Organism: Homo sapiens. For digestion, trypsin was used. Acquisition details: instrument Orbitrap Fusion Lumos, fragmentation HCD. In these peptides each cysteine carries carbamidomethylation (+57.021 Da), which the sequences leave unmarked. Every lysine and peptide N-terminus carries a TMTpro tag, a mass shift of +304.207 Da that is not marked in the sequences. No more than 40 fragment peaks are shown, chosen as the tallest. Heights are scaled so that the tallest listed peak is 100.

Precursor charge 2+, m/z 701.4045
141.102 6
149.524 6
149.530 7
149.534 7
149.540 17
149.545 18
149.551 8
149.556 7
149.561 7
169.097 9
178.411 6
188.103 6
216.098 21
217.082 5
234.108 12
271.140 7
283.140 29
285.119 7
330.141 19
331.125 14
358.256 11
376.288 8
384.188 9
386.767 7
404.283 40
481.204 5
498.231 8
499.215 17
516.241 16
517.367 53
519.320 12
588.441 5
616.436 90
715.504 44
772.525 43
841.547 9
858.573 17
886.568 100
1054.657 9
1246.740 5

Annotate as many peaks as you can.
141.10  int. PA-CO
169.10  int. PA
216.10  y2-H2O
217.08  y2-NH3
234.11  y2
271.14  int. VGN
283.14  int. NPA
330.14  y3-H2O
331.13  y3-NH3
376.29  a1
384.19  int. PANT
404.28  b1
498.23  y5-H2O
499.22  y5-NH3
516.24  y5
517.37  b2
588.44  a3
616.44  b3
715.50  b4
772.53  b5
858.57  a6
886.57  b6
1054.66  b8

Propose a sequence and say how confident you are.
VIVVGNPANTN
Confidence: 0.99

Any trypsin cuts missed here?
Missed sites: 0.

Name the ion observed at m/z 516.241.
m/z 516.241 is y5: the last 5 residues (PANTN), charge 1+.